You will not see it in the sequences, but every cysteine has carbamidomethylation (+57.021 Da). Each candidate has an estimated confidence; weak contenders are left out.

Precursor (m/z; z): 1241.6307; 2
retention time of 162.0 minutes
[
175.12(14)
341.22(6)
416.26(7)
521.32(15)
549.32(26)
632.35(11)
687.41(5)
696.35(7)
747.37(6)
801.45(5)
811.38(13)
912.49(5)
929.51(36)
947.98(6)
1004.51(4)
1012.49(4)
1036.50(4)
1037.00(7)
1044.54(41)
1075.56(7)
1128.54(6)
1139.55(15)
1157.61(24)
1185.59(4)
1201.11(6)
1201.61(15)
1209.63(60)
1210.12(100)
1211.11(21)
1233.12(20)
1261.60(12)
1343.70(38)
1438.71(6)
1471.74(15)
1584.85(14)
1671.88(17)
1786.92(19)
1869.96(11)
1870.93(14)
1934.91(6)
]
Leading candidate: ILNAHM[Oxidation]DSLQWIDQNSALLQR [0.99]
PTMs: oxidation on M6 | Chemical formula: C107H172N32O34S | Precursor error: +1.4 ppm | Matched intensity: 81% | Backbone bonds with an ion: 15 of 20 | Protein: Nuclear pore glycoprotein p62 (NUP62, P37198) | Location: 477-497 | Species: Homo sapiens | Measured neutral mass: 2481.247 Da | Order not fixed by the main ion series: A4-H5, S16-L18, L19-Q20
Fragment assignments:
m/z 175.12: y1+
m/z 416.26: y3+
m/z 687.41: y6+
m/z 801.45: y7+
m/z 929.51: y8+
m/z 1044.54: y9+
m/z 1157.61: y10+
m/z 1343.70: y11+
m/z 1471.74: y12+
m/z 1584.85: y13+
m/z 1671.88: y14+
m/z 1786.92: y15+
m/z 1128.54: y19++
m/z 341.22: b3+
m/z 549.32: b5+
m/z 696.35: b6+
m/z 811.38: b7+
m/z 1139.55: b10+
m/z 1438.71: b12+
m/z 912.49: y8-NH3+
m/z 632.35: b6-CH4SO+
m/z 1075.56: b10-CH4SO+
m/z 521.32: a5+
m/z 1209.63: parent-CH4SO++
m/z 1233.12: parent-NH3++
m/z 1210.12: parent-CH4SO++ M+1

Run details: Origin (species): Homo sapiens. The sample: strain: LoVo. The proteins had been digested by trypsin. Ion dissociation was performed by HCD.